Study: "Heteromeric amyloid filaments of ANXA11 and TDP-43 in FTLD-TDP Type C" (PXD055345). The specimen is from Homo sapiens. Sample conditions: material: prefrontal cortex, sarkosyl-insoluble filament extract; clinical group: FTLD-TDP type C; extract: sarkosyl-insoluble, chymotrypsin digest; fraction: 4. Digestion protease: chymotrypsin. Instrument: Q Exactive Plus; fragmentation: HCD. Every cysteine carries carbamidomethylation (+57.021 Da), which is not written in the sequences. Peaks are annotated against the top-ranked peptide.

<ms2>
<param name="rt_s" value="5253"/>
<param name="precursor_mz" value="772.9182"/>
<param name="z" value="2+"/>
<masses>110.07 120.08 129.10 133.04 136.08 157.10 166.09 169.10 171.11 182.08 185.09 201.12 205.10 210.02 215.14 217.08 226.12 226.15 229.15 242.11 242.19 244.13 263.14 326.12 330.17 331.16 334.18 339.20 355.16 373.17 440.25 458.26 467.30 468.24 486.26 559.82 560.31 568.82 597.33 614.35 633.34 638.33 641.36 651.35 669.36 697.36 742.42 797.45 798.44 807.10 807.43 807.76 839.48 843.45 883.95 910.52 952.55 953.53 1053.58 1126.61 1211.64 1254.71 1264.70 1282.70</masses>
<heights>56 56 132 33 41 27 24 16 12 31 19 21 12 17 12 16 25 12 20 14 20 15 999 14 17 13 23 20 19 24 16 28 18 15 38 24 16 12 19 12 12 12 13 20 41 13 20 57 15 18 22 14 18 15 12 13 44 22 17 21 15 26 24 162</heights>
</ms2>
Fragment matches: 120.08: imm F; 129.10: a2; 157.10: b2; 166.09: y1; 169.10: int. PA; 171.11: int. GI; 215.14: int. IT; 217.08: int. SE; 226.12: b3-H2O; 226.15: int. KP; 242.19: int. LK; 244.13: b3; 263.14: y2; 330.17: int. SEL; 331.16: int. TTGA; 334.18: y3; 339.20: int. PAGI; 355.16: b4-H2O; 373.17: b4; 440.25: int. PAGIT; 458.26: a5; 468.24: b5-H2O; 486.26: b5; 568.82: b12-H2O++; 597.33: b6-NH3; 614.35: b6; 633.34: b14-NH3++; 651.35: y13++; 952.55: b10; 1053.58: b11; 1211.64: b13; 1254.71: a14; 1264.70: b14-H2O; 1282.70: b14
Interpretation: GVSELKPAGITTGAPF
Est. probability: 99%
PTMs: none
Formula: C70H113N17O22
Precursor mass error: -1.8 ppm
Explained intensity: 74%
Backbone bonds with an ion: 10 of 15
Source protein: WD repeat and FYVE domain-containing protein 3 (WDFY3, Q8IZQ1)
Protein's organism: Homo sapiens
Neutral mass: 1543.822 Da
Stretches of unproven order: G1-V2, P7-I10, T12-G13